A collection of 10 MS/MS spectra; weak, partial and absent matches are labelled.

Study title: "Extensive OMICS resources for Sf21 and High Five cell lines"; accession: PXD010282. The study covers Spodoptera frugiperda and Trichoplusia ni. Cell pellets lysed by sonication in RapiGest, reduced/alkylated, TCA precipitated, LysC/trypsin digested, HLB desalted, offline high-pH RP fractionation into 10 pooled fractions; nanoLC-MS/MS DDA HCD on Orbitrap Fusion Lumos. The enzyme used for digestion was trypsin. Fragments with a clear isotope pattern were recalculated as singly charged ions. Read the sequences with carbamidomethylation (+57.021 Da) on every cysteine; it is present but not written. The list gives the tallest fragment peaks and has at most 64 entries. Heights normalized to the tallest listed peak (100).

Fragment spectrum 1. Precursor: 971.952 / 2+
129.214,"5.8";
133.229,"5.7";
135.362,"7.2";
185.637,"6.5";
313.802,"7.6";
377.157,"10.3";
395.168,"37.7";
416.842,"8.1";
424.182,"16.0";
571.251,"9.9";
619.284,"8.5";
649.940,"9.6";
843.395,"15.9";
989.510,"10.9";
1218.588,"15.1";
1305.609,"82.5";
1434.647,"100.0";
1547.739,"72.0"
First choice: EQHLESGGDELAEVSWR selected as M+1
Confidence in the match: probable
Modifications: none
Calculated mass: 1940.8864 Da
Share of listed intensity explained: 79%
Residues whose order the peaks leave open: E1-H3, G7-D9, E10-R17
Annotation: y8 989.510; y11 1218.588; y12 1305.609; y13 1434.647; y14 1547.739; b3 395.168; b3-H2O 377.157; b5-H2O 619.284

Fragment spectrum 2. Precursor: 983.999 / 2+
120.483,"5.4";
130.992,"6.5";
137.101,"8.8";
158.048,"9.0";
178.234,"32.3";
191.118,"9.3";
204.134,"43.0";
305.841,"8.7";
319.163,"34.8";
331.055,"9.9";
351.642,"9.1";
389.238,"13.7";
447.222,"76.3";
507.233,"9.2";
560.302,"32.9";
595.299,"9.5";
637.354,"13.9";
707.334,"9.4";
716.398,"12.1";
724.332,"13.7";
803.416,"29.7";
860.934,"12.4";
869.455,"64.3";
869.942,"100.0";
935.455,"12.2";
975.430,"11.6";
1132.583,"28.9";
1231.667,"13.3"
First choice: IDPSQGHVDTISGVLGADGK selected as M+1
Confidence in the match: probable
Modifications: none
Calculated mass: 1964.9803 Da
Share of listed intensity explained: 56%
Organism: Trichoplusia ni
Residues whose order the peaks leave open: I1-D2, P3-H7, D9-I11, G13-V14, G16-A17, G19-K20
Annotation: y2 204.134; y3 319.163; y5 447.222; y6 560.302; y8 716.398; y9 803.416; y12 1132.583; y13 1231.667; y18^2 869.455; y18-NH3^2 860.934; int PSQGH 507.233

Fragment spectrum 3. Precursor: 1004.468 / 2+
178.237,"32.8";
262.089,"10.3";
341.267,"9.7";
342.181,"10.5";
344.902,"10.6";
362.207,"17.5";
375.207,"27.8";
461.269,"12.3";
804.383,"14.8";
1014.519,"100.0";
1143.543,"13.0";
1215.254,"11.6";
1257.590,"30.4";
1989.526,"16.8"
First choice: NLNM(+15.99)NFNEPLNNDVGSAK selected as M+1
Confidence in the match: probable
Modifications: oxidation on M4
Calculated mass: 2005.9164 Da
Share of listed intensity explained: 62%
Organism: Trichoplusia ni
Residues whose order the peaks leave open: N1-N3, M4-F6, P9-L10, N11-D13, G15-K18
Annotation: y4 362.207; y5 461.269; y8 804.383; y10 1014.519; y11 1143.543; y12 1257.590; b3 342.181

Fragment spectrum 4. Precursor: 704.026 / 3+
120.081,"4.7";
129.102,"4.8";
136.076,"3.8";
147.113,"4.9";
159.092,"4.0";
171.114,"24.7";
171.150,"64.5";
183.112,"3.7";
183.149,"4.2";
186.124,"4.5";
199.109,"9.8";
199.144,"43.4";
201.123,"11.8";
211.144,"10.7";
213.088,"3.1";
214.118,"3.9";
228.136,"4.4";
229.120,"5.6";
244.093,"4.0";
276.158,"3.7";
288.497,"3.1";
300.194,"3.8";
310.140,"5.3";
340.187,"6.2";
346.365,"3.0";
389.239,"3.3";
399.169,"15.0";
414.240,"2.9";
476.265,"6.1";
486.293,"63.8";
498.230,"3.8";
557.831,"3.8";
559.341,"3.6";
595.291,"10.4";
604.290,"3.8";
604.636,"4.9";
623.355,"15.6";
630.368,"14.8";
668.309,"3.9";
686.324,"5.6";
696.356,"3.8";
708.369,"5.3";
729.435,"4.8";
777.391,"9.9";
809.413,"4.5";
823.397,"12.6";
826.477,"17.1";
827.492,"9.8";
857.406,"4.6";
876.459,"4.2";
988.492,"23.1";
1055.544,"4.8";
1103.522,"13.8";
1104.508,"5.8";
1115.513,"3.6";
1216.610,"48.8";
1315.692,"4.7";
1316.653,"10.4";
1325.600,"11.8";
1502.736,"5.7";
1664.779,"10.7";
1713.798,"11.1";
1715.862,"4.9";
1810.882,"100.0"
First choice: VVTPPDWVIDYW(+15.99)HPLEK
Confidence in the match: favoured
Annotation: y1 147.113; y2 276.158; y3 389.239; y4 486.293; y5 623.355; y7 988.492; y8 1103.522; y9 1216.610; y10 1315.692; y13^2 857.406; y14 1810.882; b2 199.144; b3 300.194; y1-H2O 129.102; b7-H2O 777.391; b8-H2O 876.459; a2 171.150; p^2 1055.544; int TP-CO 171.114; int VT-H2O 183.112; int PL-CO 183.149; int TP 199.109; int VT 201.123; int PL 211.144; int PD 213.088; int ID 229.120; int PPD 310.140; int PLE 340.187; int PDW 399.169; int PPDWV 595.291; imm. Y 136.076; imm. W 159.092

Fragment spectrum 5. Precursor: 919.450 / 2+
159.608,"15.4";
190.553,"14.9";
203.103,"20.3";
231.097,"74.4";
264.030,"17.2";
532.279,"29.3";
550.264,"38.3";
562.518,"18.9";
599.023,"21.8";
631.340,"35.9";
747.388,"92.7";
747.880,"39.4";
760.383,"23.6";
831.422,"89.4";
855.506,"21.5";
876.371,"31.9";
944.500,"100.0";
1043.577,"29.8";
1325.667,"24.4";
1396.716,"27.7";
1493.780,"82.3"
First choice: TENPAN(-17.03)GQVIAEVQEAGK
Confidence in the match: uncertain
Next best: TENPANGQ(-17.03)VIAEVQEAGK, outside chance
Annotation, assuming the first: y5 532.279; y6 631.340; y7 760.383; y8 831.422; y9 944.500; y10 1043.577; y13 1325.667; y14 1396.716; y15 1493.780; y15^2 747.388; b2 231.097; b9-H2O 876.371; a2 203.103; int PAN(-17.03)GQV 550.264

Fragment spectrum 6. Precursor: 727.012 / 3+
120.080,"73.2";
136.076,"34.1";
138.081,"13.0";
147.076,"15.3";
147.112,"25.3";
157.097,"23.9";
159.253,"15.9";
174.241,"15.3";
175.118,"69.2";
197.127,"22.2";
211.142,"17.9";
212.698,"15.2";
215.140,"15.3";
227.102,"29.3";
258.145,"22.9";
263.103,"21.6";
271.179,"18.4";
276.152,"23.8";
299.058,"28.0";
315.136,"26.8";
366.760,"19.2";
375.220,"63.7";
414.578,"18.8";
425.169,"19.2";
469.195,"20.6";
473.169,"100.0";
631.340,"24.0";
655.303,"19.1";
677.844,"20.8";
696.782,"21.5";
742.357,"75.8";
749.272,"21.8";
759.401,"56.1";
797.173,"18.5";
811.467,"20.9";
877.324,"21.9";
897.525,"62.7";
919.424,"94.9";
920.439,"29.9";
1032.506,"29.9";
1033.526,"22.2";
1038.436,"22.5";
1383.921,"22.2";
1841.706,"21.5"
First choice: VGLPEMDFEQLCQNAAVEK selected as M+1
Confidence in the match: secure
Modifications: only the fixed ones
Calculated mass: 2177.0133 Da
Share of listed intensity explained: 45%
Organism: Trichoplusia ni
Residues whose order the peaks leave open: V1-G2, L3-D7, F8-Q10, N14-A16
Annotation: y1 147.112; y2 276.152; y3 375.220; y6 631.340; y7 759.401; y8 919.424; y9 1032.506; b2 157.097; b7 742.357; y2-H2O 258.145; int PEMD 473.169; imm. F 120.080

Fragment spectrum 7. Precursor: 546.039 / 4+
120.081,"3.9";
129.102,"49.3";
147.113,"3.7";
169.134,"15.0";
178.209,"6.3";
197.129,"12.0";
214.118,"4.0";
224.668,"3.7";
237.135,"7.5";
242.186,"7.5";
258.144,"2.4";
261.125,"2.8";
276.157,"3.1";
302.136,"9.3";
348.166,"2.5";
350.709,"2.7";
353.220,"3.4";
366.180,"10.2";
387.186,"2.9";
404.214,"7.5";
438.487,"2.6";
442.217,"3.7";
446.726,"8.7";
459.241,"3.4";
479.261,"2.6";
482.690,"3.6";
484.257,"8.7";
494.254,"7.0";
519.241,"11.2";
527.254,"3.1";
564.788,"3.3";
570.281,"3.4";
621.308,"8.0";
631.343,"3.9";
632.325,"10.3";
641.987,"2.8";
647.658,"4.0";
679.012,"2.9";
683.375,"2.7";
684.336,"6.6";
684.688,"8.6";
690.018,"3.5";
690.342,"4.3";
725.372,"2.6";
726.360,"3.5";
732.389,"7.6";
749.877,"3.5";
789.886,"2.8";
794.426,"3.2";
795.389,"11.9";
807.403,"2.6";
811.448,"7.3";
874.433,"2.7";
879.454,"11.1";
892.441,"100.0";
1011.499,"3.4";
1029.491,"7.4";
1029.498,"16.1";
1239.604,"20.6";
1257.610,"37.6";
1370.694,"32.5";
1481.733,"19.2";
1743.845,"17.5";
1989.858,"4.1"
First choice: IKPVMNQIEVHPYLN(+0.98)QEK
Confidence in the match: secure
Modifications: deamidation on N15
Calculated mass: 2180.1300 Da
Share of listed intensity explained: 74%
Organism: Trichoplusia ni
Residues whose order the peaks leave open: P3-V4, M5-N6
Annotation: y1 147.113; y2 276.157; y3 404.214; y4 519.241; y5 632.325; y6 795.389; y7 892.441; y7^2 446.726; y8 1029.498; y9^2 564.788; y10 1257.610; y11 1370.694; y12^2 749.877; y14 1743.845; y17^3 690.018; b2 242.186; b7 811.448; b17^3 679.012; y1-H2O 129.102; y2-H2O 258.144; y3-NH3 387.186; y7-H2O 874.433; y10-H2O 1239.604; y12-NH3 1481.733; b7-NH3 794.426; int PV-CO 169.134; int PV 197.129; int VH 237.135; int PY 261.125; int EVH-H2O 348.166; int EVH 366.180; int IEVH 479.261

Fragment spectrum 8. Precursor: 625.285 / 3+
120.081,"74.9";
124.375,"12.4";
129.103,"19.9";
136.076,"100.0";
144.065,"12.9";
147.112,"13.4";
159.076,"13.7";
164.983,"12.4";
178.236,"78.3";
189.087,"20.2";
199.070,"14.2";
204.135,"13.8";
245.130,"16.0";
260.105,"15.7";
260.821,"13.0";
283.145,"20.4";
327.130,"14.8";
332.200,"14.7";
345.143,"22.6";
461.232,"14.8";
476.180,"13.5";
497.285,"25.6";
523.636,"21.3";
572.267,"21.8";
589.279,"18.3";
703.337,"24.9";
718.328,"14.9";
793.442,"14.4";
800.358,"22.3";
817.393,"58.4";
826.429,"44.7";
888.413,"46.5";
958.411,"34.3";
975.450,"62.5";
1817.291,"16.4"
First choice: DTQMLFYSANNQEQGK
Confidence in the match: secure
Modifications: none
Calculated mass: 1872.8312 Da
Share of listed intensity explained: 68%
Organism: Trichoplusia ni
Residues whose order the peaks leave open: D1-Q3, L5-Y7, N11-Q12, E13-Q14
Annotation: y1 147.112; y2 204.135; y4 461.232; y6 703.337; y7 817.393; y8 888.413; y9 975.450; b3 345.143; b4 476.180; y1-H2O 129.103; y5-NH3 572.267; y7-NH3 800.358; y9-NH3 958.411; b2-H2O 199.070; b3-H2O 327.130; b6-H2O 718.328; a2 189.087; int SA 159.076; int ML 245.130; int QM 260.105; imm. F 120.081; imm. Y 136.076

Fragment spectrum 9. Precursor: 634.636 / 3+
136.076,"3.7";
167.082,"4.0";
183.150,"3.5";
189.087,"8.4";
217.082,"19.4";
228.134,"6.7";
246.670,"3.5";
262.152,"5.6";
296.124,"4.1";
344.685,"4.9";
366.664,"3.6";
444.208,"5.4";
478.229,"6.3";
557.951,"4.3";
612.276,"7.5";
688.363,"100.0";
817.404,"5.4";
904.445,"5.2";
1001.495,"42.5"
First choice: SEINVDQNPSEPLSESR selected as M+1
Confidence in the match: secure
Modifications: none
Calculated mass: 1899.8810 Da
Share of listed intensity explained: 86%
Organism: Trichoplusia ni
Residues whose order the peaks leave open: S1-E2, I3-N4, V5-N8, P12-L13, S14-E15, S16-R17
Annotation: y2 262.152; y4 478.229; y6 688.363; y6^2 344.685; y7 817.404; y8 904.445; y9 1001.495; b2 217.082; b4 444.208; a2 189.087; int IN 228.134

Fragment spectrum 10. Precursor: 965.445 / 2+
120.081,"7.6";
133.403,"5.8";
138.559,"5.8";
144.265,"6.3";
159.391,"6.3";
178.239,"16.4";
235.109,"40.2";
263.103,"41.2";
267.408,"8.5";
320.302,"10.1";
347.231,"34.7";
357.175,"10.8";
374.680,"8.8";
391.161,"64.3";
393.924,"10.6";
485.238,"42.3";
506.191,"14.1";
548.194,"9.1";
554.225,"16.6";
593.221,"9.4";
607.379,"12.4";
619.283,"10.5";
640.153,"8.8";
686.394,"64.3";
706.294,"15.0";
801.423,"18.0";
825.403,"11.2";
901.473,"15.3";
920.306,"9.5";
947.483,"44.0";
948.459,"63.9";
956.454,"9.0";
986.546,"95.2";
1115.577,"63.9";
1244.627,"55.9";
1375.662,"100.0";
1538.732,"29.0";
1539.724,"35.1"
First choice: DFQYMEEGKDQGLNVR selected as M+1
Confidence in the match: secure
Modifications: none
Calculated mass: 1927.8734 Da
Share of listed intensity explained: 61%
Organism: Trichoplusia ni
Residues whose order the peaks leave open: D1-F2, G8-K9, Q11-R16
Annotation: y6 686.394; y7 801.423; y9 986.546; y10 1115.577; y11 1244.627; y12 1375.662; y13 1538.732; b2 263.103; b3 391.161; b4 554.225; a2 235.109; imm. F 120.081; y13 13C 1539.724